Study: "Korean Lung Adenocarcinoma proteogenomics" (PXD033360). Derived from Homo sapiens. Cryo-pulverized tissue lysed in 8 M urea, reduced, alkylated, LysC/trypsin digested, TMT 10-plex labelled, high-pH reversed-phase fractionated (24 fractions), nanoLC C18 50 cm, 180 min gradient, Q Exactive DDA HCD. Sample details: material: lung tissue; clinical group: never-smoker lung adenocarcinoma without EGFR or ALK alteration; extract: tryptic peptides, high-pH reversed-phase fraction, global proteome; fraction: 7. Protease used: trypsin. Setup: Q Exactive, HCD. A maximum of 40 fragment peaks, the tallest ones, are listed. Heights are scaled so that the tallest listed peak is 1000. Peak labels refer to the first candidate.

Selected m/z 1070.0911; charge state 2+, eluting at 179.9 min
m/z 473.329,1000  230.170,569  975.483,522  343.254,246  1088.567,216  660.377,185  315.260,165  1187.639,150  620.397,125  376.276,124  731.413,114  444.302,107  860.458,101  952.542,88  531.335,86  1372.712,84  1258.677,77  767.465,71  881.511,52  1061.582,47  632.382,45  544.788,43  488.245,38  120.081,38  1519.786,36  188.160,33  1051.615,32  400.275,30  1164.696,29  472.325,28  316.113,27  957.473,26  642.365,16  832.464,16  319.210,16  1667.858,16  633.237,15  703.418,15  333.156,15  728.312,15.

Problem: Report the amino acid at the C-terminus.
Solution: Lysine, K.

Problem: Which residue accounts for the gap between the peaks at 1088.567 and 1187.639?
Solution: Taking the difference yields 99.072, in agreement with valine (V), residue mass 99.068.

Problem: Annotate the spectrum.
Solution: 120.081 [imm F], 230.170 [tag ion], 315.260 [a1], 316.113 [internal-AED], 333.156 [internal-ANF], 343.254 [b1], 376.276 [y1], 444.302 [b2], 473.329 [y2], 531.335 [b3], 620.397 [y3], 632.382 [a4], 642.365 [b4-H2O], 660.377 [b4], 703.418 [a5], 731.413 [b5], 767.465 [y4], 832.464 [a6], 860.458 [b6], 881.511 [y5], 952.542 [y6], 957.473 [b7-H2O], 975.483 [b7], 1051.615 [y7], 1061.582 [parent-NH3++], 1088.567 [b8], 1164.696 [y8], 1187.639 [b9], 1258.677 [b10], 1372.712 [b11], 1519.786 [b12]

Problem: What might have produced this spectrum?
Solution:
1. (tmt)-ITSEAEDLVANFFPK(tmt) (confidence 99%)

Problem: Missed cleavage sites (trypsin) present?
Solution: The peptide contains none.

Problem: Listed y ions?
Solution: y1, y2, y3, y4, y5, y6, y7 and y8.